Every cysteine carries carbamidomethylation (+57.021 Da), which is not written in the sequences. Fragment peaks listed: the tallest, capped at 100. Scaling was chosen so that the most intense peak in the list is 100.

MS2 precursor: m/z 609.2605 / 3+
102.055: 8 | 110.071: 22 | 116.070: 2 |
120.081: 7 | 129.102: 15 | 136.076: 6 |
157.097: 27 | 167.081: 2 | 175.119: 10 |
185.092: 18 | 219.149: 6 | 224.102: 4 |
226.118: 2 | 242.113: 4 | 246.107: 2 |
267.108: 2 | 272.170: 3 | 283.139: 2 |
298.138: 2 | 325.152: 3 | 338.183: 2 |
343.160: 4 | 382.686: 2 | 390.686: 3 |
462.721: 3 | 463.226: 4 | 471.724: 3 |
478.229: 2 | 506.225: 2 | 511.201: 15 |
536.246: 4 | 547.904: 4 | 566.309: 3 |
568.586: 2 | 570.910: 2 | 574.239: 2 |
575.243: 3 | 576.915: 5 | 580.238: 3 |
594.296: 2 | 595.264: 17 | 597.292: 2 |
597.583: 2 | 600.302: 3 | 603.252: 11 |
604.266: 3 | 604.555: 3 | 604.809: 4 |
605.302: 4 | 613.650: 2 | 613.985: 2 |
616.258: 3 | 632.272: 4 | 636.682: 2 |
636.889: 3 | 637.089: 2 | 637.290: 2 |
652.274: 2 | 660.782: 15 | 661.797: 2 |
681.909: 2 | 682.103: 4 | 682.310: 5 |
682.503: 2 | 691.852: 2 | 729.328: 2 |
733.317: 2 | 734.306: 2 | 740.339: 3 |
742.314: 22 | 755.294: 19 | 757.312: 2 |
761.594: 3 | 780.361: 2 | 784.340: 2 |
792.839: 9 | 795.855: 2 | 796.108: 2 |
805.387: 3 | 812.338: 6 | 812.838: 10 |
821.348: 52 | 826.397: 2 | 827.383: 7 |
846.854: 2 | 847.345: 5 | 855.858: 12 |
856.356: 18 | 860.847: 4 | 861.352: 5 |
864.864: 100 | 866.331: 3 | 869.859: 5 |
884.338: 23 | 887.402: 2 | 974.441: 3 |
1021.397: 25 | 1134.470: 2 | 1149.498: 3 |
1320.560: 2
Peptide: PSGTYGNKHECPCYR - almost certain, 99%
Formula: C76H112N24O25S2
Monoisotopic mass: 1824.7672 Da
Mass error: -4.1 ppm
Share of listed intensity explained: 73%
Bond coverage: 13 of 14
Termini: one end was not made by the enzyme
Fragment matches: 102.055 = E immonium, 110.071 = H immonium, 136.076 = Y immonium, 157.097 = a2, 167.081 = b2-H2O, 175.119 = y1, 185.092 = b2, 224.102 = b3-H2O, 242.113 = b3, 246.107 = internal SGT, 267.108 = internal HE, 298.138 = y4++, 325.152 = b4-H2O, 338.183 = y2, 343.160 = b4, 462.721 = b9-H2O++, 471.724 = b9++, 478.229 = a5, 506.225 = b5, 511.201 = y7++, 536.246 = b10++, 547.904 = y13+++, 576.915 = y14+++, 595.264 = y4, 616.258 = b11++, 632.272 = y9++, 652.274 = y10-NH3++, 660.782 = y10++, 742.314 = y11++, 755.294 = y5, 792.839 = y12++, 805.387 = b8, 812.338 = y13-H2O++, 812.838 = y13-NH3++, 821.348 = y13++, 855.858 = y14-H2O++, 856.356 = y14-NH3++, 864.864 = y14++, 866.331 = y6-H2O, 884.338 = y6, 1021.397 = y7, 1149.498 = y8, 1320.560 = y10

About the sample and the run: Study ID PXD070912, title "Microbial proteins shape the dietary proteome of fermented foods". The digest was prepared with trypsin. Instrument: Orbitrap Exploris 480, HCD.